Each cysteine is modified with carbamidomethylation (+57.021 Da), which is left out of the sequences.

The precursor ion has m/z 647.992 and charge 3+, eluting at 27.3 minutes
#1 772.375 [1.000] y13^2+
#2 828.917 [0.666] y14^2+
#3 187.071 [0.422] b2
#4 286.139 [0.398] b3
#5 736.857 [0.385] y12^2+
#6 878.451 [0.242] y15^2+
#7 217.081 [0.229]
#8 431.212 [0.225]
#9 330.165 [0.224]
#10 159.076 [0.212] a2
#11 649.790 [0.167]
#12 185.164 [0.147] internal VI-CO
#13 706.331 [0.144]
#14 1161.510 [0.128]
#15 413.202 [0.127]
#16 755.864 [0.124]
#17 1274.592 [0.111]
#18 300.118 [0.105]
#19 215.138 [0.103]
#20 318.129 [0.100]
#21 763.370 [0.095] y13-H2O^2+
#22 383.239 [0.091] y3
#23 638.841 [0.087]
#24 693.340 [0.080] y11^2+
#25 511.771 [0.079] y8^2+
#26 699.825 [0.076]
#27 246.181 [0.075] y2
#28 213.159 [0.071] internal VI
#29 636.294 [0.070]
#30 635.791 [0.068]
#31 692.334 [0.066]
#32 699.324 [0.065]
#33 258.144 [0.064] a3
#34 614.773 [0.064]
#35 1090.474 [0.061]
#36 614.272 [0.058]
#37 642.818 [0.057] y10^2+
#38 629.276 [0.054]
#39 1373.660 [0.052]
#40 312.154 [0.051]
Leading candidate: GEVIASTFDREPQEHVK 99%
Mods: none; Explained intensity: 61%; From protein: Transcription termination factor Rho (rho, A5FAW0); Observed mass: 1940.954 Da

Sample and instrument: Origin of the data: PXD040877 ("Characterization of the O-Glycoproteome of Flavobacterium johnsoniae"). Sample: Flavobacterium johnsoniae UW101. Sample details: strain: UW101; extract: SDS-PAGE gel bands, trypsin digest. Digestion was done with trypsin. The instrument used was Orbitrap Fusion Lumos.